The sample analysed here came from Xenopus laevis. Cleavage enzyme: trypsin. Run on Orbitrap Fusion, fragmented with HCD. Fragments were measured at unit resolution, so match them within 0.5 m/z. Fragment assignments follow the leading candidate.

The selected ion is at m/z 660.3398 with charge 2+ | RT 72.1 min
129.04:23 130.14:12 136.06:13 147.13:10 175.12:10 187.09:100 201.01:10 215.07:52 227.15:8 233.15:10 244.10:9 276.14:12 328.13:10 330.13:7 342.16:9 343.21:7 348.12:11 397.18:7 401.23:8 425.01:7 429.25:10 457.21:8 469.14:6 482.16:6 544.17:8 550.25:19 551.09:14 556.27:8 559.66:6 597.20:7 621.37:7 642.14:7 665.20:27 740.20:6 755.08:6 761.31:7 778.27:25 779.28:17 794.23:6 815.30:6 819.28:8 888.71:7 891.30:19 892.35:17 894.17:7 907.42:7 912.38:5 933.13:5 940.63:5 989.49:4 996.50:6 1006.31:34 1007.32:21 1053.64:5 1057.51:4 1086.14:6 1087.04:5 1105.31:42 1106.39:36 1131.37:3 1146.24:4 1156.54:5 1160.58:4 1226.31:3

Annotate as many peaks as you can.
147.13 [y1], 348.12 [y4], 550.25 [y6], 665.20 [y7], 778.27 [y8], 891.30 [y9], 1006.31 [y10], 1105.31 [y11], 215.07 [b2], 429.25 [b4], 129.04 [y1-H2O], 330.13 [y4-H2O], 761.31 [y8-NH3], 989.49 [y10-NH3], 187.09 [a2], 401.23 [a4], 1007.32 [y10 13C], 1106.39 [y11 13C]

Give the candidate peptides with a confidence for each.
TIVDLLDSDGSGK
Confidence: confident, 99%